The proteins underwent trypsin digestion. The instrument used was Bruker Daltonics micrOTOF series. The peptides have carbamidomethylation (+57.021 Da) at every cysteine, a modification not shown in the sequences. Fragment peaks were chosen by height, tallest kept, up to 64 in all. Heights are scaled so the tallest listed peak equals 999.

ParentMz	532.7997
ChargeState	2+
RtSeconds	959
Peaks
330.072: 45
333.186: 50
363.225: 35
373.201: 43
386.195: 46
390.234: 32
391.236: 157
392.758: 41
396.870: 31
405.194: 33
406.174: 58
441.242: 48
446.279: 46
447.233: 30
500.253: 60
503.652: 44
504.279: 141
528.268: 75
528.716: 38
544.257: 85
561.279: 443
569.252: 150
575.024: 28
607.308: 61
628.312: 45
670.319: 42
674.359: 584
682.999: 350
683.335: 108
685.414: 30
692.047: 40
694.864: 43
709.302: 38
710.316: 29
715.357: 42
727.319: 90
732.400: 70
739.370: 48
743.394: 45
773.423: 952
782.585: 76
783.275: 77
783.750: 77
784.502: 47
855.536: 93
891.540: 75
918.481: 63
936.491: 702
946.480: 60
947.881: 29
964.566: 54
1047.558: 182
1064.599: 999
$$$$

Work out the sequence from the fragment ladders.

Precursor record: m/z 532.7997 | charge 2+ | neutral mass 1063.585 Da.

The y series is read from the C-terminus and starts from water plus a proton (19.018):
y2 333.186: +314.168 = a mass that would fit K + W
y3 447.233: +114.047 = N
y ion 561.279: +114.046 = maybe N, or G + G
y ion 674.359: +113.080 = L/I
y ion 773.423: +99.064 = V
y ion 936.491: +163.068 = Y
Delta (MH+ - last y): 128.10 = K

From a start of one proton (1.007), the b ions read from the N-terminal end:
b ion 391.236: +390.229 = a gap, not read here
b ion 732.400: +341.164 = a gap, not read here
b ion 918.481: +186.081 = W
Mass difference, last b ion to MH+ minus H2O: 128.10 = K

From these steps alone: KYVL[gap 114.046]NWK. L stands for leucine or isoleucine, which have the same mass.

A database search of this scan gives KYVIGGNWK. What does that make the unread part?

114.046 = GG (calculated 114.043)
Peptide mass: 1063.581 Da (calculated).

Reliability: 0.99
Assignments: 333.19 is y2 | 447.23 is y3 | 561.28 is y5 | 674.36 is y6 | 773.42 is y7 | 936.49 is y8 | 391.24 is b3 | 732.40 is b7 | 918.48 is b8